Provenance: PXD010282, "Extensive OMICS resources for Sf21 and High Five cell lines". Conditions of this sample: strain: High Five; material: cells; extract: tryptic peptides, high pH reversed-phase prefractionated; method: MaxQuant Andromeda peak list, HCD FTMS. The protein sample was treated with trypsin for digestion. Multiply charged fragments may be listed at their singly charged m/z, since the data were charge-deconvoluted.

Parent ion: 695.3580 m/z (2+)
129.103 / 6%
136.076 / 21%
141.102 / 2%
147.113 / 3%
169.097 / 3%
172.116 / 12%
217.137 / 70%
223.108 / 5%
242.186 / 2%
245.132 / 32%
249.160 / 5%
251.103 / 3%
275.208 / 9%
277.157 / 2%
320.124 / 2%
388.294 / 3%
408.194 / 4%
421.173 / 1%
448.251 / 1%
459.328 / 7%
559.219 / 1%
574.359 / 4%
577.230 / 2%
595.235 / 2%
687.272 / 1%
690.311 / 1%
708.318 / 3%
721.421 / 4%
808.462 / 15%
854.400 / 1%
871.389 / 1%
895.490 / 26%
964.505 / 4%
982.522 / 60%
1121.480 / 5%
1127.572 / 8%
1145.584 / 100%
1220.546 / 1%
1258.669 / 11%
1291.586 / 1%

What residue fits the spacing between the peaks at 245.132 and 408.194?
The distance between the peaks is 163.062, which fits the residue mass of tyrosine (Y), 163.063.

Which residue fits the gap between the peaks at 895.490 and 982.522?
The gap comes to 87.032. The residue that fits is serine (S), residue mass 87.032.

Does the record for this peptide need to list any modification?
No, nothing to report.

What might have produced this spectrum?
MLYSSSFDALKK, confident, 99%

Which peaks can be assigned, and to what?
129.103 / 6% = y1-H2O
136.076 / 21% = immonium Y
141.102 / 2% = unassigned
147.113 / 3% = y1
169.097 / 3% = unassigned
172.116 / 12% = unassigned
217.137 / 70% = a2
223.108 / 5% = internal-YS-CO
242.186 / 2% = internal-LK
245.132 / 32% = b2
249.160 / 5% = internal-LY-CO
251.103 / 3% = internal-YS
275.208 / 9% = y2
277.157 / 2% = internal-LY
320.124 / 2% = unassigned
388.294 / 3% = y3
408.194 / 4% = b3
421.173 / 1% = internal-SFDA
448.251 / 1% = y8^2
459.328 / 7% = y4
559.219 / 1% = unassigned
574.359 / 4% = y5
577.230 / 2% = unassigned
595.235 / 2% = unassigned
687.272 / 1% = unassigned
690.311 / 1% = unassigned
708.318 / 3% = unassigned
721.421 / 4% = y6
808.462 / 15% = y7
854.400 / 1% = unassigned
871.389 / 1% = unassigned
895.490 / 26% = y8
964.505 / 4% = y9-H2O
982.522 / 60% = y9
1121.480 / 5% = unassigned
1127.572 / 8% = y10-H2O
1145.584 / 100% = y10
1220.546 / 1% = unassigned
1258.669 / 11% = y11
1291.586 / 1% = unassigned

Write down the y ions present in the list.
y1, y2, y3, y4, y5, y6, y7, y8, y9, y10 and y11.

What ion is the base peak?
m/z 1145.584 is y10: the last 10 residues (YSSSFDALKK), charge 1+.

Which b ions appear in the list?
b2 and b3.